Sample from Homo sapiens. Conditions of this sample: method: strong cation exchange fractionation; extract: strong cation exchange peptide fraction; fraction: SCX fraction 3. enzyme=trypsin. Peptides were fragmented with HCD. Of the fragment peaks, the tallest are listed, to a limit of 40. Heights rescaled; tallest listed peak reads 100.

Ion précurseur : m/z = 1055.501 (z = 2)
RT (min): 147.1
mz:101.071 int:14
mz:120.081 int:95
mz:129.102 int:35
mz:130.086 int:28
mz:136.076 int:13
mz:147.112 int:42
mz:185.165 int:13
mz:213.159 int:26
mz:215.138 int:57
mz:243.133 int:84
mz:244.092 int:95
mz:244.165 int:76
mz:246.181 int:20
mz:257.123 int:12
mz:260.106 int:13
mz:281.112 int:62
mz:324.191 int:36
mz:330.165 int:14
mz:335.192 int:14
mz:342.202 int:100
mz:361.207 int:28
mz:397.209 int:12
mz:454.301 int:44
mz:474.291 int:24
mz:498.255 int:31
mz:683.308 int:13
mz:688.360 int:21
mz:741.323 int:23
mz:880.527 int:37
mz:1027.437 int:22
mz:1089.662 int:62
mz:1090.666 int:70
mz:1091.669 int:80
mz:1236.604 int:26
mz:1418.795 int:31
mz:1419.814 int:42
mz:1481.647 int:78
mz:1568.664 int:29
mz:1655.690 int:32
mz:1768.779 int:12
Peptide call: ELVLSSPEDLTQDFEEMK
Assignment confidence: probable, 90%
Alternatives: none in contention
Modified residues: none
Elemental formula: C91H144N20O35S
Monoisotopic mass: 2108.9824 Da
Explained intensity: 54%
Protein match: Microtubule-associated protein 1A (MAP1A, P78559)
Protein's organism: Homo sapiens
Order not shown by the fragments: E1-L2, P7-L10, T11-D13, F14-M17
Fragment matches: 101.071 imm. Q, 120.081 imm. F, 129.102 y1-H2O, 130.086 y1-NH3, 147.112 y1, 185.165 internal LV-CO, 213.159 internal LV, 215.138 a2, 243.133 b2, 244.092 internal QD, 324.191 b3-H2O, 330.165 internal DLT, 342.202 b3, 683.308 y5, 741.323 y12^2, 1027.437 y8, 1481.647 y12, 1568.664 y13, 1655.690 y14, 1768.779 y15